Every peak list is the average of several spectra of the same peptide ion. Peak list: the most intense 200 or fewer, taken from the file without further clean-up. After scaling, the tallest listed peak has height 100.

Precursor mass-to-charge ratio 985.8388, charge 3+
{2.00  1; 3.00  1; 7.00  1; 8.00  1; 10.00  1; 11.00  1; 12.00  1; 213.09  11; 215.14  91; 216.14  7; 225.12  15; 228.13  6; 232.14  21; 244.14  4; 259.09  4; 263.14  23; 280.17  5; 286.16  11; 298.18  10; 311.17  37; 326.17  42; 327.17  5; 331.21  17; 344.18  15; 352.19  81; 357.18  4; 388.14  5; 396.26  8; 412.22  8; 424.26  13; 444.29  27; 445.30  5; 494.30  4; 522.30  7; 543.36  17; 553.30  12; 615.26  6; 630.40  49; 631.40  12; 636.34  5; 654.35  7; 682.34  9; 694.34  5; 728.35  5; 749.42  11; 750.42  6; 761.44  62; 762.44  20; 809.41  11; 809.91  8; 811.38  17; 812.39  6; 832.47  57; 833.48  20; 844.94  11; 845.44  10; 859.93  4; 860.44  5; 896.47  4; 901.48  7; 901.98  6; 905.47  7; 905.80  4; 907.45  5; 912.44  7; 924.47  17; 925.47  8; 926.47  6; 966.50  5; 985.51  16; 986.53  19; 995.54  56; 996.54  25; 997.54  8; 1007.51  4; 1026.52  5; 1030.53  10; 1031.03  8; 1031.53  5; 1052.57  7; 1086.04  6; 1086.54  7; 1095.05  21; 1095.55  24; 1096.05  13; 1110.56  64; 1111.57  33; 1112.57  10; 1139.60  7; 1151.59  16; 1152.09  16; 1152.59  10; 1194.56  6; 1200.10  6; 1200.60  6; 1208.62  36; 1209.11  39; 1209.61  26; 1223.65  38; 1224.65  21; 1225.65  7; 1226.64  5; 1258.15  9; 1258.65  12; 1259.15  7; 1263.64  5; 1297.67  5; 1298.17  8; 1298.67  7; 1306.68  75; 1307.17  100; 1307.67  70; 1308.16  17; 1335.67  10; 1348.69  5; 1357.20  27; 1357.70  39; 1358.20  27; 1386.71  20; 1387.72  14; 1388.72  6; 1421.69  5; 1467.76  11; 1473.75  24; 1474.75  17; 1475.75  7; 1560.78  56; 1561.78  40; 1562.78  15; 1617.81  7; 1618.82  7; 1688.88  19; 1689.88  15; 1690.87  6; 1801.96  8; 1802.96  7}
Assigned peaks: 232.14 (y2) | 331.21 (y3) | 444.29 (y4) | 543.36 (y5) | 630.40 (y6) | 761.44 (y7) | 832.47 (y8) | 995.54 (y9) | 1110.56 (y10) | 1223.65 (y11) | 1386.71 (y12) | 1473.75 (y13) | 1560.78 (y14) | 1688.88 (y15) | 844.94 (y15(2+)) | 1801.96 (y16) | 901.48 (y16(2+)) | 1030.53 (y18(2+)) | 1095.05 (y19(2+)) | 1151.59 (y20(2+)) | 1208.62 (y21(2+)) | 1258.15 (y22(2+)) | 1306.68 (y23(2+)) | 1357.20 (y24(2+)) | 344.18 (b3) | 654.35 (b6) | 896.47 (b8) | 1086.04 (y19-H2O(2+)) | 1200.10 (y21-NH3(2+)) | 1297.67 (y23-H2O(2+)) | 1348.69 (y24-NH3(2+)) | 225.12 (b2-H2O) | 326.17 (b3-H2O) | 522.30 (b5-H2O) | 636.34 (b6-H2O) | 749.42 (b7-H2O) | 1007.51 (b9-H2O) | 215.14 (a2) | 228.13 (int. NI) | 259.09 (int. EE) | 280.17 (int. TPV-H2O) | 298.18 (int. TPV) | 311.17 (int. PVN) | 357.18 (int. NIE) | 388.14 (int. EEE) | 412.22 (int. TPVN) | 424.26 (int. PVNI) | 553.30 (int. PVNIE) | 682.34 (int. PVNIEE) | 216.14 (a2 isotope) | 327.17 (b3-H2O isotope) | 445.30 (y4 isotope) | 631.40 (y6 isotope) | 750.42 (b7-H2O isotope) | 762.44 (y7 isotope) | 833.48 (y8 isotope) | 845.44 (y15(2+) isotope) | 901.98 (y16(2+) isotope) | 996.54 (y9 isotope) | 997.54 (y9 2nd isotope) | 1031.03 (y18(2+) isotope) | 1031.53 (y18(2+) 2nd isotope) | 1086.54 (y19-H2O(2+) isotope) | 1095.55 (y19(2+) isotope) | 1096.05 (y19(2+) 2nd isotope) | 1111.57 (y10 isotope) | 1112.57 (y10 2nd isotope) | 1152.09 (y20(2+) isotope) | 1152.59 (y20(2+) 2nd isotope) | 1200.60 (y21-NH3(2+) isotope) | 1209.11 (y21(2+) isotope) | 1209.61 (y21(2+) 2nd isotope) | 1224.65 (y11 isotope) | 1225.65 (y11 2nd isotope) | 1226.64 (y11 3rd isotope) | 1258.65 (y22(2+) isotope) | 1259.15 (y22(2+) 2nd isotope) | 1298.17 (y23-H2O(2+) isotope) | 1298.67 (y23-H2O(2+) 2nd isotope) | 1307.17 (y23(2+) isotope) | 1307.67 (y23(2+) 2nd isotope) | 1308.16 (y23(2+) 3rd isotope) | 1357.70 (y24(2+) isotope) | 1358.20 (y24(2+) 2nd isotope) | 1387.72 (y12 isotope) | 1388.72 (y12 2nd isotope) | 1474.75 (y13 isotope) | 1475.75 (y13 2nd isotope) | 1561.78 (y14 isotope) | 1562.78 (y14 2nd isotope) | 1689.88 (y15 isotope) | 1690.87 (y15 2nd isotope) | 1802.96 (y16 isotope)
Best match: EITPVNIEEELKSSYLDYAMSVIVGR
Confidence in the match: 0.99
Molecular formula: C131H211N31O44S
Monoisotopic mass: 2954.4947 Da
Matched intensity: 83%
Taxon: Escherichia coli

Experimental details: Species sampled: Escherichia coli. Dissociation method: HCD.